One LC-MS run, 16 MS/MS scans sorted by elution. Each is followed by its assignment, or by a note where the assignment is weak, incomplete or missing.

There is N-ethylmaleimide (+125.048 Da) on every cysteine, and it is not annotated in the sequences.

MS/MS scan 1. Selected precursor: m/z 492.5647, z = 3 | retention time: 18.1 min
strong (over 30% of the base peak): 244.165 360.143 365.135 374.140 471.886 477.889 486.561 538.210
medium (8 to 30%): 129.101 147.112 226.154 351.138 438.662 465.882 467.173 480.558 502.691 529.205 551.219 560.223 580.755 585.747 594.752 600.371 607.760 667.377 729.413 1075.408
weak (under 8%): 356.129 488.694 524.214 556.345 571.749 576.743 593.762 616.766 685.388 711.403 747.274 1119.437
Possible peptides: {"AGEGDRHETAAIPK plus an aluminium ion in place of three protons (+23.958 Da), site not determined": 0.40}
Observed mass: 1474.672 Da
Marked peaks:
m/z 129.101: y1-H2O
m/z 147.112: y1
m/z 226.154: y2-H2O
m/z 244.165: y2
m/z 365.135: b7-H2O^2
m/z 374.140: b7^2
m/z 438.662: b8^2
m/z 486.561: p-H2O^3
m/z 551.219: b11-H2O^2
m/z 560.223: b11^2
m/z 600.371: y6
m/z 607.760: b12-H2O^2
m/z 616.766: b12^2
m/z 711.403: y7-H2O
m/z 729.413: y7
m/z 747.274: b7
m/z 1119.437: b11

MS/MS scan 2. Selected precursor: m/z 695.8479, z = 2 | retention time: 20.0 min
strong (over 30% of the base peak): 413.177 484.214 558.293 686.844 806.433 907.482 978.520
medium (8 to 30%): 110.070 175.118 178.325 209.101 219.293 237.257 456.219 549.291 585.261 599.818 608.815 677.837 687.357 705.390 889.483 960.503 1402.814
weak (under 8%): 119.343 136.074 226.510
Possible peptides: {"SSTHATTSLTSAAR": 0.99}
Theoretical neutral mass: 1389.6848 Da
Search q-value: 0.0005
Observed mass: 1389.681 Da
Specificity: one end was not made by the enzyme
Marked peaks:
m/z 110.070: immonium H
m/z 175.118: y1
m/z 209.101: internal HA
m/z 413.177: b4
m/z 456.219: a5
m/z 484.214: b5
m/z 549.291: y11-H2O^2
m/z 558.293: y11^2
m/z 585.261: b6
m/z 608.815: y12^2
m/z 686.844: p-H2O^2
m/z 705.390: y7
m/z 806.433: y8
m/z 907.482: y9
m/z 960.503: y10-H2O
m/z 978.520: y10

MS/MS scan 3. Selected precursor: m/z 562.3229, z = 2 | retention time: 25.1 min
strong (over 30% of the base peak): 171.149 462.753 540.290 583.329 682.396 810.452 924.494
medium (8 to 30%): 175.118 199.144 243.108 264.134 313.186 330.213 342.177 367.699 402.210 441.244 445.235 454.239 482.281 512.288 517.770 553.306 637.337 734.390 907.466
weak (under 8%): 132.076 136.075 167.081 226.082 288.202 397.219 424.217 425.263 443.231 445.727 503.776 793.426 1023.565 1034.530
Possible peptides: {"VVNQVTGHLR with an M+1 precursor": 0.99}
Theoretical neutral mass: 1121.6305 Da
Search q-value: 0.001
Observed mass: 1122.631 Da (M+1 peak)
Marked peaks:
m/z 171.149: a2
m/z 175.118: y1
m/z 199.144: b2
m/z 243.108: internal NQ
m/z 288.202: y2
m/z 313.186: b3
m/z 342.177: internal VNQ
m/z 397.219: y7-NH3^2
m/z 424.217: b4-NH3
m/z 425.263: y3
m/z 441.244: b4
m/z 454.239: y8-NH3^2
m/z 462.753: y8^2
m/z 482.281: y4
m/z 503.776: y9-NH3^2
m/z 512.288: y9^2
m/z 553.306: p-NH3^2
m/z 583.329: y5
m/z 682.396: y6
m/z 793.426: y7-NH3
m/z 810.452: y7
m/z 907.466: y8-NH3
m/z 924.494: y8
m/z 1023.565: y9

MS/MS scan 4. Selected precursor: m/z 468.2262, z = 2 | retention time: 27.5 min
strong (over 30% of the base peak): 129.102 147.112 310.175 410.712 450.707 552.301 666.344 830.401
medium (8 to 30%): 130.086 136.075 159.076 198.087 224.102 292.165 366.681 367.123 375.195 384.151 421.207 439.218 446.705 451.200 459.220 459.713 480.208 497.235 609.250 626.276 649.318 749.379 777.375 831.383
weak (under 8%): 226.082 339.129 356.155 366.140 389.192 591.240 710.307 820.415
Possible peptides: {"DAT[Dehydrated]NLEYK": 0.85}
Theoretical neutral mass: 934.4396 Da
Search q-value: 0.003
Observed mass: 934.438 Da
Marked peaks:
m/z 129.102: y1-H2O
m/z 130.086: y1-NH3
m/z 136.075: immonium Y
m/z 147.112: y1
m/z 159.076: a2
m/z 198.087: internal T[Dehydrated]N
m/z 292.165: y2-H2O
m/z 310.175: y2
m/z 356.155: a4
m/z 366.140: b4-H2O
m/z 366.681: y6-NH3^2
m/z 367.123: b4-NH3
m/z 375.195: y6^2
m/z 384.151: b4
m/z 410.712: y7^2
m/z 421.207: y3-H2O
m/z 439.218: y3
m/z 459.220: p-H2O^2
m/z 459.713: p-NH3^2
m/z 480.208: b5-NH3
m/z 497.235: b5
m/z 552.301: y4
m/z 609.250: b6-NH3
m/z 626.276: b6
m/z 649.318: y5-NH3
m/z 666.344: y5
m/z 749.379: y6
m/z 820.415: y7

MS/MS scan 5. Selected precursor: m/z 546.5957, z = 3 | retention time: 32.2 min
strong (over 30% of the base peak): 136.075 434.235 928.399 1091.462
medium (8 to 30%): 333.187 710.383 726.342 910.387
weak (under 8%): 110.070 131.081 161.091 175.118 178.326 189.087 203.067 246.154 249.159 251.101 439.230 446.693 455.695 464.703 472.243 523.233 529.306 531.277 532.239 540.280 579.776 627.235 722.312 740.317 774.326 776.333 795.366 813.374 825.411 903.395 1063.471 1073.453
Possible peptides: {"STIHTGESDYITSAR": 0.99}
Theoretical neutral mass: 1636.7693 Da
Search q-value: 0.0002
Observed mass: 1636.765 Da
Specificity: one end was not made by the enzyme
Marked peaks:
m/z 110.070: immonium H
m/z 136.075: immonium Y
m/z 161.091: a2
m/z 175.118: y1
m/z 189.087: b2
m/z 203.067: internal SD
m/z 246.154: y2
m/z 333.187: y3
m/z 434.235: y4
m/z 439.230: b4
m/z 455.695: b9-H2O^2
m/z 464.703: b9^2
m/z 529.306: y5-H2O
m/z 540.280: b5
m/z 710.383: y6
m/z 726.342: b7
m/z 795.366: b8-H2O
m/z 813.374: b8
m/z 825.411: y7
m/z 910.387: b9-H2O
m/z 928.399: b9
m/z 1063.471: a10
m/z 1073.453: b10-H2O
m/z 1091.462: b10

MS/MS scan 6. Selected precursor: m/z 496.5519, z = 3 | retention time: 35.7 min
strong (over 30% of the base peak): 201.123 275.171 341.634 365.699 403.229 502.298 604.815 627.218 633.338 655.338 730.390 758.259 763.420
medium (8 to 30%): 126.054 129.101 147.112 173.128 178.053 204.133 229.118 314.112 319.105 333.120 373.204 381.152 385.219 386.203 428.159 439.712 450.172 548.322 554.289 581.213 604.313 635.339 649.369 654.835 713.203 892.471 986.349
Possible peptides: {"NEHCM[Oxidation]PMVQAGK with an M+2 precursor": 0.90}
Theoretical neutral mass: 1484.6210 Da
Observed mass: 1486.634 Da (M+2 peak)
Marked peaks:
m/z 129.101: y1-H2O
m/z 147.112: y1
m/z 204.133: y2
m/z 275.171: y3
m/z 365.699: y7^2
m/z 381.152: b3
m/z 385.219: y4-H2O
m/z 386.203: y4-NH3
m/z 403.229: y4
m/z 502.298: y5
m/z 633.338: y6
m/z 730.390: y7

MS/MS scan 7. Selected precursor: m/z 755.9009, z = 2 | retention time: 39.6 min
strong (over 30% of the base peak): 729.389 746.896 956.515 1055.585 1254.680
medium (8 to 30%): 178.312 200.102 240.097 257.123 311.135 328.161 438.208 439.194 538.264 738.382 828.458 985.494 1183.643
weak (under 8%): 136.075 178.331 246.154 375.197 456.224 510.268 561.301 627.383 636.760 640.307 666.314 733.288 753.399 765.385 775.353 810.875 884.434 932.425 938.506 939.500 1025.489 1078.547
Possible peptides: {"QQAQVQVPASVEAR": 0.99}
Theoretical neutral mass: 1509.7900 Da
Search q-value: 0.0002
Observed mass: 1509.787 Da
Marked peaks:
m/z 200.102: internal QA
m/z 240.097: b2-NH3
m/z 246.154: y2
m/z 257.123: b2
m/z 311.135: b3-NH3
m/z 328.161: b3
m/z 375.197: y3
m/z 438.208: b4-H2O
m/z 439.194: b4-NH3
m/z 456.224: b4
m/z 538.264: b5-NH3
m/z 561.301: y5
m/z 666.314: b6-NH3
m/z 729.389: y7
m/z 746.896: p-H2O^2
m/z 765.385: b7-NH3
m/z 828.458: y8
m/z 938.506: y9-H2O
m/z 939.500: y9-NH3
m/z 956.515: y9
m/z 1055.585: y10
m/z 1183.643: y11
m/z 1254.680: y12

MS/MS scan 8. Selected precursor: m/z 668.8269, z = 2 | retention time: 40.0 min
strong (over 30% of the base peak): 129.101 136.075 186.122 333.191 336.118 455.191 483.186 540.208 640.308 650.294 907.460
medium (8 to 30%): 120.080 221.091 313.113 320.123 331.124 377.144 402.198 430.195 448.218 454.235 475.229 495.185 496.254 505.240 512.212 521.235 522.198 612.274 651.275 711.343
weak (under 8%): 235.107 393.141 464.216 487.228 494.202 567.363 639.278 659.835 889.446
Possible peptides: {"DTNVPVVGGHSGPT": 0.75}
Observed mass: 1335.639 Da
Marked peaks:
m/z 313.113: b3-H2O
m/z 331.124: b3
m/z 402.198: a4
m/z 430.195: b4
m/z 454.235: y10^2
m/z 612.274: y7
m/z 711.343: y8
m/z 889.446: y10-H2O
m/z 907.460: y10

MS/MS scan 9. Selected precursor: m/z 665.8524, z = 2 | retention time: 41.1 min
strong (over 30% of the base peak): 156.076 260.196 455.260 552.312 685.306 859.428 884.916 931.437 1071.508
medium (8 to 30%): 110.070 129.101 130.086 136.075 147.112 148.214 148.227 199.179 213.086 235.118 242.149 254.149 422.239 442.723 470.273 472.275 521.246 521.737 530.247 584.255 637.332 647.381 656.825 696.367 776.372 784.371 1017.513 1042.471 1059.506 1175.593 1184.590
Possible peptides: {"RELAPEYPDIK": 0.99}
Theoretical neutral mass: 1329.6929 Da
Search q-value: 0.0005
Observed mass: 1329.690 Da
Specificity: one end was not made by the enzyme
Marked peaks:
m/z 129.101: y1-H2O
m/z 130.086: y1-NH3
m/z 136.075: immonium Y
m/z 147.112: y1
m/z 260.196: y2
m/z 470.273: b4
m/z 472.275: y4
m/z 696.367: b6
m/z 859.428: b7
m/z 1071.508: b9
m/z 1184.590: b10

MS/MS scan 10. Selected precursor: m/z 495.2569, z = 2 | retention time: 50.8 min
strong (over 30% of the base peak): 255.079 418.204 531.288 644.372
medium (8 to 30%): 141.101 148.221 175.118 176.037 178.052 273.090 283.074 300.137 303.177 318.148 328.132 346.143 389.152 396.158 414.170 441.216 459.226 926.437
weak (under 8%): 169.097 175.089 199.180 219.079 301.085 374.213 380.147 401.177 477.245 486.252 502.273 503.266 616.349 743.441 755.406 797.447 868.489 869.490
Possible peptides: {"DMVIVEQR": 0.98}
Theoretical neutral mass: 988.5012 Da
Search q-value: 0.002
Observed mass: 988.499 Da
Specificity: one end was not made by the enzyme
Marked peaks:
m/z 175.118: y1
m/z 219.079: a2
m/z 303.177: y2
m/z 318.148: a3
m/z 328.132: b3-H2O
m/z 346.143: b3
m/z 441.216: b4-H2O
m/z 459.226: b4
m/z 486.252: p-H2O^2
m/z 531.288: y4
m/z 644.372: y5
m/z 743.441: y6

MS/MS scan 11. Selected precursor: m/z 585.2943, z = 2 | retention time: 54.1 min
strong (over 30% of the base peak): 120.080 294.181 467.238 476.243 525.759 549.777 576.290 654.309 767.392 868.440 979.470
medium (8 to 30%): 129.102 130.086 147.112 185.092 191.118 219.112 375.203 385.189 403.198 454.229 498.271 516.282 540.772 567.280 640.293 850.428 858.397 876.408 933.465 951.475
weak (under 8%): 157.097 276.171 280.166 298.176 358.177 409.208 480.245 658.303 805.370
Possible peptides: {"AFT[Dehydrated]TLSSADFK": 0.80, "AFTT[Dehydrated]LSSADFK": 0.05}
Positional isomers that this scan does not fully resolve.
Observed mass: 1168.574 Da
Marked peaks, taking the likeliest candidate:
m/z 120.080: immonium F
m/z 129.102: y1-H2O
m/z 130.086: y1-NH3
m/z 147.112: y1
m/z 157.097: internal T[Dehydrated]T-CO
m/z 185.092: internal T[Dehydrated]T
m/z 191.118: a2
m/z 219.112: b2
m/z 276.171: y2-H2O
m/z 280.166: internal T[Dehydrated]TL-H2O
m/z 294.181: y2
m/z 298.176: internal T[Dehydrated]TL
m/z 375.203: a4
m/z 385.189: b4-H2O
m/z 403.198: b4
m/z 409.208: y3
m/z 467.238: y9-H2O^2
m/z 476.243: y9^2
m/z 480.245: y4
m/z 498.271: b5-H2O
m/z 516.282: b5
m/z 540.772: y10-H2O^2
m/z 549.777: y10^2
m/z 567.280: y5
m/z 576.290: p-H2O^2
m/z 654.309: y6
m/z 767.392: y7
m/z 850.428: y8-H2O
m/z 858.397: b9-H2O
m/z 868.440: y8
m/z 876.408: b9
m/z 933.465: y9-H2O
m/z 951.475: y9

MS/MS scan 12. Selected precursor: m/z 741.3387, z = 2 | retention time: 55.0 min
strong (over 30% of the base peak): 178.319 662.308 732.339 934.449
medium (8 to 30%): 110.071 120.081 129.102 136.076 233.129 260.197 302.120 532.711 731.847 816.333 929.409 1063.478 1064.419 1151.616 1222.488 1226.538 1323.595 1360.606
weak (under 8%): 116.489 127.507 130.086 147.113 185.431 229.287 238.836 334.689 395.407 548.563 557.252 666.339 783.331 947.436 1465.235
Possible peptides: {"GTPYEHMYQDLK": 0.99}
Theoretical neutral mass: 1480.6657 Da
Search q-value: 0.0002
Observed mass: 1480.663 Da
Specificity: one end was not made by the enzyme
Marked peaks:
m/z 110.071: immonium H
m/z 129.102: y1-H2O
m/z 130.086: y1-NH3
m/z 136.076: immonium Y
m/z 147.113: y1
m/z 260.197: y2
m/z 662.308: y10^2
m/z 666.339: y5
m/z 732.339: p-H2O^2
m/z 816.333: b7
m/z 934.449: y7
m/z 1063.478: y8
m/z 1222.488: b10
m/z 1226.538: y9
m/z 1323.595: y10

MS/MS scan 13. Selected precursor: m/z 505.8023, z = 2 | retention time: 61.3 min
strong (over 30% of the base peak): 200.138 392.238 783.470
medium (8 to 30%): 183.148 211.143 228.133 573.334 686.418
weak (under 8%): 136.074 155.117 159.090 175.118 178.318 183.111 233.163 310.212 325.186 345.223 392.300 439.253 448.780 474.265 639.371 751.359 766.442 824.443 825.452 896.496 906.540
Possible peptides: {"NLPLVEGIR": 0.99}
Theoretical neutral mass: 1009.5920 Da
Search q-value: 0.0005
Observed mass: 1009.590 Da
Specificity: one end was not made by the enzyme
Marked peaks:
m/z 175.118: y1
m/z 183.148: internal LP-CO
m/z 200.138: a2
m/z 211.143: internal LP
m/z 228.133: b2
m/z 310.212: internal PLV
m/z 325.186: b3
m/z 345.223: y3
m/z 392.238: y7^2
m/z 439.253: internal PLVE
m/z 448.780: y8^2
m/z 474.265: y4
m/z 573.334: y5
m/z 686.418: y6
m/z 766.442: y7-NH3
m/z 783.470: y7

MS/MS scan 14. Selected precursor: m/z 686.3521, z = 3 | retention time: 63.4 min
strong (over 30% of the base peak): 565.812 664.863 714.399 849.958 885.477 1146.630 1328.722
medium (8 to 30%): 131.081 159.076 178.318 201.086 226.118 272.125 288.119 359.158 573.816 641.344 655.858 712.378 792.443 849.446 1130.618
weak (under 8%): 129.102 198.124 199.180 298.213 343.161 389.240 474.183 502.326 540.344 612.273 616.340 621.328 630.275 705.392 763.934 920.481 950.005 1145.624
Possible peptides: {"SAEADGVVPTPLAHAPH[Oxidation]FPK": 0.55, "SAEADGVVPTPLAHAPHFP[Oxidation]K": 0.10, "SAEADGVVPTPLAHAP[Oxidation]HFPK": 0.10}
Positional isomers that this scan does not fully resolve.
Observed mass: 2056.034 Da
Marked peaks, taking the likeliest candidate:
m/z 129.102: y1-H2O
m/z 131.081: a2
m/z 159.076: b2
m/z 272.125: internal AEA
m/z 288.119: b3
m/z 343.161: internal ADGV
m/z 359.158: b4
m/z 474.183: b5
m/z 565.812: y10^2
m/z 612.273: b7-H2O
m/z 616.340: y11^2
m/z 630.275: b7
m/z 641.344: y5
m/z 655.858: y12-H2O^2
m/z 664.863: y12^2
m/z 705.392: y13-H2O^2
m/z 712.378: y6
m/z 714.399: y13^2
m/z 763.934: y14^2
m/z 792.443: y15^2
m/z 849.446: y7
m/z 849.958: y16^2
m/z 885.477: y17^2
m/z 920.481: y8
m/z 950.005: y18^2
m/z 1130.618: y10
m/z 1328.722: y12

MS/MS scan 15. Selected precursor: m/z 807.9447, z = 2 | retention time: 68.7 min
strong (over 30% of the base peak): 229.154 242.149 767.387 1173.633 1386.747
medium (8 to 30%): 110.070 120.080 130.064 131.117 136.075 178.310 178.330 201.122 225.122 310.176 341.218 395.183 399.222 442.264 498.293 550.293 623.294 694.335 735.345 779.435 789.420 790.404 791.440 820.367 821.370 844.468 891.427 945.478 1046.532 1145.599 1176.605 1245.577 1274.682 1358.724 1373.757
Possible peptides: {"LQVTPEGVHQSPIPL": 0.90}
Theoretical neutral mass: 1613.8777 Da
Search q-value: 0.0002
Observed mass: 1613.875 Da
Specificity: one end was not made by the enzyme
Marked peaks:
m/z 110.070: immonium H
m/z 201.122: internal VT
m/z 225.122: b2-NH3
m/z 229.154: y2
m/z 242.149: b2
m/z 341.218: b3
m/z 442.264: b4
m/z 791.440: y7
m/z 1173.633: y11
m/z 1176.605: b11
m/z 1274.682: y12
m/z 1373.757: y13
m/z 1386.747: b13

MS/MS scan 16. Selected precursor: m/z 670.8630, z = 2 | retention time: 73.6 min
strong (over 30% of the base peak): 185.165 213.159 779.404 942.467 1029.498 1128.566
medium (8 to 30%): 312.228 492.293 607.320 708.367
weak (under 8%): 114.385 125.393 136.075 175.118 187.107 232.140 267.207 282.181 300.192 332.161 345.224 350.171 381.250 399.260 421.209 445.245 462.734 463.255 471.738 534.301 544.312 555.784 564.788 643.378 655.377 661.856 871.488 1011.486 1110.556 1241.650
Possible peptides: {"VLVSYATDFLGR": 0.99}
Theoretical neutral mass: 1339.7136 Da
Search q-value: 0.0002
Observed mass: 1339.711 Da
Marked peaks:
m/z 136.075: immonium Y
m/z 175.118: y1
m/z 185.165: a2
m/z 187.107: internal VS
m/z 213.159: b2
m/z 232.140: y2
m/z 282.181: internal LVS-H2O
m/z 300.192: internal LVS
m/z 312.228: b3
m/z 332.161: internal VSY-H2O
m/z 345.224: y3
m/z 350.171: internal VSY
m/z 381.250: b4-H2O
m/z 399.260: b4
m/z 421.209: internal VSYA
m/z 462.734: y8-H2O^2
m/z 463.255: internal LVSY
m/z 471.738: y8^2
m/z 492.293: y4
m/z 544.312: b5-H2O
m/z 555.784: y10-H2O^2
m/z 564.788: y10^2
m/z 607.320: y5
m/z 661.856: p-H2O^2
m/z 708.367: y6
m/z 779.404: y7
m/z 942.467: y8
m/z 1011.486: y9-H2O
m/z 1029.498: y9
m/z 1110.556: y10-H2O
m/z 1128.566: y10
m/z 1241.650: y11

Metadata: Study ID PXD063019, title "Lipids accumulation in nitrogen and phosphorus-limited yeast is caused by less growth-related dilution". Species in the dataset: Yarrowia lipolytica and Rhodotorula toruloides. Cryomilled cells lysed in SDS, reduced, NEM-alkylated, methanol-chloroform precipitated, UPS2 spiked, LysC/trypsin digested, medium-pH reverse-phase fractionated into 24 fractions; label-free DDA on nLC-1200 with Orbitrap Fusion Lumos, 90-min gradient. Experimental condition: strain: IFO0880; material: cells; method: label-free data-dependent acquisition, Orbitrap Fusion Lumos. Proteolytic enzyme: trypsin. Fragmentation mode: HCD.